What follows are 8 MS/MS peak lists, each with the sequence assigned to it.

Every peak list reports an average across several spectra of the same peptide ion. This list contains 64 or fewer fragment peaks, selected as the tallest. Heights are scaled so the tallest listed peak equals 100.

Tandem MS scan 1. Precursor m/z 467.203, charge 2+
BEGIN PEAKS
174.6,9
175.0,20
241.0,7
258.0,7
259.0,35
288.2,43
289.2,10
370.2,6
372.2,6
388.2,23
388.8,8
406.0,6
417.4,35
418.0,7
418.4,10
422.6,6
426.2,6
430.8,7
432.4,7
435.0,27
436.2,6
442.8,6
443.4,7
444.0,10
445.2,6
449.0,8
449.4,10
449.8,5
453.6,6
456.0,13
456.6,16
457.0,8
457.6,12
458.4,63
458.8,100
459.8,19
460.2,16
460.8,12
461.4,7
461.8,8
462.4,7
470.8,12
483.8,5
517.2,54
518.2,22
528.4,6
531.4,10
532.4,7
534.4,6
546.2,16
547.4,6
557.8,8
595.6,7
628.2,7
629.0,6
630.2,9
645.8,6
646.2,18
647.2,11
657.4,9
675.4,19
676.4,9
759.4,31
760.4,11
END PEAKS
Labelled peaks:
* 458.4 = prec-18^2+
* 517.2 = b4
* 288.2 = y2
* 259.0 = b2
* 417.4 = y3
* 759.4 = b6
* 388.2 = b3
* 518.2 = b4 13C
* 175.0 = y1
* 675.4 = y5
* 646.2 = b5
* 546.2 = y4
* 760.4 = b6 13C
* 676.4 = y5 13C
* 657.4 = y5-18
* 628.2 = b5-18
* 241.0 = b2-18
* 370.2 = b3-18
* 528.4 = y4-18
Plausible peptides:
  Q(-17.03)M(+15.99)EEELR 0.99
Modifications: cyclisation to pyroglutamate on Q1 and oxidation on M2 | Share of listed intensity explained: 47% | Residues whose order the peaks leave open: Q1-M2

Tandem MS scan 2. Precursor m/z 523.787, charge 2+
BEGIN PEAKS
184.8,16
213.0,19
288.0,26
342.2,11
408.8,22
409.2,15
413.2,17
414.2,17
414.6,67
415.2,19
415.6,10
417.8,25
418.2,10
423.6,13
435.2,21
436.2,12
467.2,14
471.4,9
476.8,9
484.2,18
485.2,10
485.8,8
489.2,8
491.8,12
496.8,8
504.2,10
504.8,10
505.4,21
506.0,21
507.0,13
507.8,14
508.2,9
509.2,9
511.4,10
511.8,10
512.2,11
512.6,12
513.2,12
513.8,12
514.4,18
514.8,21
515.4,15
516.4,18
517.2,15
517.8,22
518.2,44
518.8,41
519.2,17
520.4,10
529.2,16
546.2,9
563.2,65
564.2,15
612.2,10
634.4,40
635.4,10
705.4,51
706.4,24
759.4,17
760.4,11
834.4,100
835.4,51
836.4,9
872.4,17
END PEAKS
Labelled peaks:
* 834.4 = y7
* 563.2 = y4
* 835.4 = y7 13C
* 705.4 = y6
* 634.4 = y5
* 288.0 = y2
* 417.8 = y7^2+
* 706.4 = y6 13C
* 514.8 = prec-18^2+
* 435.2 = y3
* 213.0 = b2
* 484.2 = b5
* 759.4 = b7
* 413.2 = b4
* 872.4 = b8
* 564.2 = y4 13C
* 760.4 = b7 13C
* 342.2 = b3
* 635.4 = y5 13C
* 612.2 = b6
Plausible peptides:
  LVEAAQM(+15.99)LR 0.99
Modifications: oxidation on M7 | Share of listed intensity explained: 45% | Residues whose order the peaks leave open: L1-V2

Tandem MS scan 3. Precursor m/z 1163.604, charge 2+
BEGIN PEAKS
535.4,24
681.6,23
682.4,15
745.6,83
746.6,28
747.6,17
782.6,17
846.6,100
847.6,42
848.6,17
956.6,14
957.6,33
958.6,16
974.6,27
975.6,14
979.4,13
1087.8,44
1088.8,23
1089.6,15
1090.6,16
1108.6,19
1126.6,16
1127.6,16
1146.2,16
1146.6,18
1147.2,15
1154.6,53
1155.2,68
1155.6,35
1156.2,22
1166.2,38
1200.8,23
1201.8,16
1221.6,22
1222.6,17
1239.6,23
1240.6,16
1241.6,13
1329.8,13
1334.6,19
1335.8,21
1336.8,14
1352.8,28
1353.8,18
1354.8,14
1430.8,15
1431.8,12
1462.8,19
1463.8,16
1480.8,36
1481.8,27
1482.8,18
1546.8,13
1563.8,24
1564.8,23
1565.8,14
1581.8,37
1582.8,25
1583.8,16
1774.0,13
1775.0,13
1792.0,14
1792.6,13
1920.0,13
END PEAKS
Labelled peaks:
* 846.6 = y7
* 745.6 = y6
* 1154.6 = prec-18^2+
* 1087.8 = y9
* 847.6 = y7 13C
* 1581.8 = b14
* 1480.8 = b13
* 957.6 = y8-17
* 746.6 = y6 13C
* 1352.8 = b12
* 1481.8 = b13 13C
* 974.6 = y8
* 1582.8 = b14 13C
* 535.4 = y4
* 1563.8 = b14-18
* 1200.8 = y10
* 1239.6 = b11
* 1088.8 = y9 13C
* 1221.6 = b11-18
* 1335.8 = b12-17
* 1108.6 = b10-18
* 1462.8 = b13-18
* 1353.8 = b12 13C
* 1222.6 = b11-18 13C
* 958.6 = y8-17 13C
* 1201.8 = y10 13C
* 1240.6 = b11 13C
* 1126.6 = b10
* 1430.8 = y12
* 1336.8 = b12-17 13C
* 975.6 = y8 13C
* 956.6 = y8-18
* 1792.0 = b16
* 1329.8 = y11
* 1774.0 = b16-18
* 1920.0 = b17
* 1431.8 = y12 13C
Plausible peptides:
  GSLQYEFATEILQTPIQLM(+15.99)K 0.90
Modifications: oxidation on M19 | Share of listed intensity explained: 65% | Residues whose order the peaks leave open: G1-A8, P15-I16, L18-K20

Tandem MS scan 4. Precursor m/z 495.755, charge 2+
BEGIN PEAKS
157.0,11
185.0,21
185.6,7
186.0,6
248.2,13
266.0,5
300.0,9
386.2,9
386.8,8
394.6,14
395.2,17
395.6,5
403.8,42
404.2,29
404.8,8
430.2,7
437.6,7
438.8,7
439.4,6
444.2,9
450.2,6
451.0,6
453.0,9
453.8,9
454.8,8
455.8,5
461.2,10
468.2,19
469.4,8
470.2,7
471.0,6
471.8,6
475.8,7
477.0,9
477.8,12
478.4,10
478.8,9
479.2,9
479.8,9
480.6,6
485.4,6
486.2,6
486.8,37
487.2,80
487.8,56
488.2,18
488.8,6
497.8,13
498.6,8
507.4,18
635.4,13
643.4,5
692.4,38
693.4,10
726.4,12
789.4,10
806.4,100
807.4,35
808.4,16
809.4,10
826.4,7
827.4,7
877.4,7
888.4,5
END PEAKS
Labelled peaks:
* 806.4 = y7
* 487.2 = prec-18^2+
* 403.8 = y7^2+
* 692.4 = y6
* 807.4 = y7 13C
* 507.4 = y4
* 248.2 = y2
* 635.4 = y5
* 726.4 = b7-17
* 693.4 = y6 13C
* 789.4 = y7-17
* 827.4 = b8-17
* 826.4 = b8-18
* 877.4 = y8
* 439.4 = y8^2+
Plausible peptides:
  LANGQC(+57.02)VTK 0.99
Modifications: carbamidomethylation on C6 | Share of listed intensity explained: 43% | Residues whose order the peaks leave open: C6-V7, T8-K9

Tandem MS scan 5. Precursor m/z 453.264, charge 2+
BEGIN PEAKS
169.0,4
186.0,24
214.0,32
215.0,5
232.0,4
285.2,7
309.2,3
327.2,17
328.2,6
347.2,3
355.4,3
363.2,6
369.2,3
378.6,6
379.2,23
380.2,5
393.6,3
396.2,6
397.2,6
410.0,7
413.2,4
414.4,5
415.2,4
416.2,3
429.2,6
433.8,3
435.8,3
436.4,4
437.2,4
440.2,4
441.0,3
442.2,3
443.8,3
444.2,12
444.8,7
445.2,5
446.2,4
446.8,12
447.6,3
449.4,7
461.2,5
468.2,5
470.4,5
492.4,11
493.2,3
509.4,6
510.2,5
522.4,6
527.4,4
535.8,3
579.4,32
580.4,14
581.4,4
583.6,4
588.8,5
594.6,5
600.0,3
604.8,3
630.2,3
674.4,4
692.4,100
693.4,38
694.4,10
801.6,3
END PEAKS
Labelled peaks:
* 692.4 = y6
* 693.4 = y6 13C
* 214.0 = b2
* 579.4 = y5
* 186.0 = a2
* 379.2 = y3
* 327.2 = b3
* 580.4 = y5 13C
* 444.2 = prec-18^2+
* 492.4 = y4
* 509.4 = b5-18
* 380.2 = y3 13C
* 527.4 = b5
* 309.2 = b3-18
* 493.2 = y4 13C
Plausible peptides:
  NVLSLFGR 0.99
Modifications: none | Share of listed intensity explained: 58% | Residues whose order the peaks leave open: N1-V2, F6-R8

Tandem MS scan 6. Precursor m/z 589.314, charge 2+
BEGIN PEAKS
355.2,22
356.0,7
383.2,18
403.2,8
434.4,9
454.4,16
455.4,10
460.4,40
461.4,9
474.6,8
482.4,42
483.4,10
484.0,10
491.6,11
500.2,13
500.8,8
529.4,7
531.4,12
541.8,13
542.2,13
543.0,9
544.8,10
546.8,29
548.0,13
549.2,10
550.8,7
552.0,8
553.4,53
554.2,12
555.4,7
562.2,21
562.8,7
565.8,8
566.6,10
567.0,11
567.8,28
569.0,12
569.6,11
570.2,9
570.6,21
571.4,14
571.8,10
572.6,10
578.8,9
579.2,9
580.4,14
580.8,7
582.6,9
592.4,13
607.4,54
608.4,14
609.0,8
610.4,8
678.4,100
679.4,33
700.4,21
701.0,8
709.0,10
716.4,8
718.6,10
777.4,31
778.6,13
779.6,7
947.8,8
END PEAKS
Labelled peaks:
* 678.4 = y6
* 607.4 = y5
* 553.4 = b6-18
* 482.4 = b5-18
* 460.4 = y4
* 679.4 = y6 13C
* 777.4 = y7
* 700.4 = b7-18
* 383.2 = b4-18
* 608.4 = y5 13C
* 580.4 = prec-18^2+
* 778.6 = y7 13C
* 500.2 = b5
* 483.4 = b5-18 13C
* 718.6 = b7
* 461.4 = y4 13C
* 474.6 = y9^2+
* 403.2 = y3
* 947.8 = y9
Plausible peptides:
  ETGLVAFGQQK 0.99
Modifications: none | Share of listed intensity explained: 49% | Residues whose order the peaks leave open: E1-T2, G3-L4, Q9-K11

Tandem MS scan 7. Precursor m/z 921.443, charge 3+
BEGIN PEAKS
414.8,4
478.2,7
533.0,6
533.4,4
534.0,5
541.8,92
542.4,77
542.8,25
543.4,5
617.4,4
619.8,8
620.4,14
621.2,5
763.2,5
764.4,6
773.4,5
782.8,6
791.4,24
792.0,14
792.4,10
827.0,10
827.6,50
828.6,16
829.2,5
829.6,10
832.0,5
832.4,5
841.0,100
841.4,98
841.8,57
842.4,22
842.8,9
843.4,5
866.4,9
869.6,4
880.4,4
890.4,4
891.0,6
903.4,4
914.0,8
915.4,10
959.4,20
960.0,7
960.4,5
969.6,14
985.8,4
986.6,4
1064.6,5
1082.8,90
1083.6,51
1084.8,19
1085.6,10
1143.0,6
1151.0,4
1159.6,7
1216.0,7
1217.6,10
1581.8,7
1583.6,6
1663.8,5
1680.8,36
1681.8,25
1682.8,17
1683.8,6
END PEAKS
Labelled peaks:
* 841.0 = b17^2+
* 541.8 = y11^2+
* 1082.8 = y11
* 827.6 = y8
* 1680.8 = b17
* 1681.8 = b17 13C
* 791.4 = b16^2+ or y16^2+
* 959.4 = b20-18^2+
* 828.6 = y8 13C
* 866.4 = b9
* 478.2 = b5
* 832.0 = b17-18^2+
* 763.2 = b15^2+
* 1064.6 = y11-18
* 985.8 = y10
Plausible peptides:
  M(+15.99)SSGVTTGEVESDVEGVPSAPGQVIASR 0.90
Modifications: oxidation on M1 | Share of listed intensity explained: 43% | Residues whose order the peaks leave open: M1-V5, T6-E9, V10-E15, G16-V17, S19-A20, P21-R28

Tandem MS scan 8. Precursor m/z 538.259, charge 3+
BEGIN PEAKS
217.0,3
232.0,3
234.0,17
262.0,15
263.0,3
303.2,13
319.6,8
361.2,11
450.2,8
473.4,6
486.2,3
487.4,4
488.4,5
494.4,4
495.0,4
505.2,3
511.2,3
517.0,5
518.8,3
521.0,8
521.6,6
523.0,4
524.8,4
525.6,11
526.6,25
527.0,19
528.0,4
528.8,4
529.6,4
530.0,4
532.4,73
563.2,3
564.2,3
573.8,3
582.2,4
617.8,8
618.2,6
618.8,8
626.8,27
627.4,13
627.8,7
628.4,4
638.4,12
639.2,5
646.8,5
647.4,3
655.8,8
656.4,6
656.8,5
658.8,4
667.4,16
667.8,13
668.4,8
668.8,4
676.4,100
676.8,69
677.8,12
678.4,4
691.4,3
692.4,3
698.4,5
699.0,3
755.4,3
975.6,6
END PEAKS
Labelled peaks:
* 676.4 = y12^2+
* 532.4 = prec-18^3+
* 626.8 = y11^2+
* 234.0 = a2
* 667.4 = y12-18^2+
* 262.0 = b2
* 303.2 = y3
* 638.4 = y6
* 361.2 = b3
* 655.8 = b11^2+
* 617.8 = y11-18^2+
* 450.2 = y4
* 975.6 = b8
* 488.4 = b8^2+
* 691.4 = b12^2+
Plausible peptides:
  NFVEKDLETSM(+15.99)AGR 0.99
Modifications: oxidation on M11 | Share of listed intensity explained: 48% | Residues whose order the peaks leave open: N1-F2, E4-E8, T9-S10, G13-R14

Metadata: The sample comes from Danio rerio. Fragmentation used: CID. Low-resolution MS/MS; allow 0.5 m/z on fragment masses.